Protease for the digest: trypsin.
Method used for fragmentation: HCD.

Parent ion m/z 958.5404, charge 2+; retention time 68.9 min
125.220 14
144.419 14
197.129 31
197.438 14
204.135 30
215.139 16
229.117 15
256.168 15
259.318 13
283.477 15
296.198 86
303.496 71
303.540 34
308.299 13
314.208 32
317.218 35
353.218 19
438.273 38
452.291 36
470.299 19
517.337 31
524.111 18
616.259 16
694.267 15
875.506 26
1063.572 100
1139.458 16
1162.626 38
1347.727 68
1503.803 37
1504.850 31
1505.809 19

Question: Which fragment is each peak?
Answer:
204.14: y(2)
317.22: y(3)
517.34: y(5)
875.51: y(9)
1063.57: y(11)
1162.63: y(12)
1347.73: y(14)
1503.80: y(16)
215.14: b(2)
314.21: b(3)
470.30: b(5)
197.13: b(2)-H2O
296.20: b(3)-H2O
452.29: b(5)-H2O
256.17: internal VVG

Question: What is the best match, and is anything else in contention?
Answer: ITVVGVGQVGMACAISILGK [almost certain, 99%]

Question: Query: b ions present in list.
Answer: b2, b3 and b5.

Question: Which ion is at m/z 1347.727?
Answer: The peak at m/z 1347.727 comes from y(14), that is, the last 14 residues (GQVGMACAISILGK), charge 1+.

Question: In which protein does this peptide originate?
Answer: L-lactate dehydrogenase B chain (LDHB, P07195), residues 24 to 43.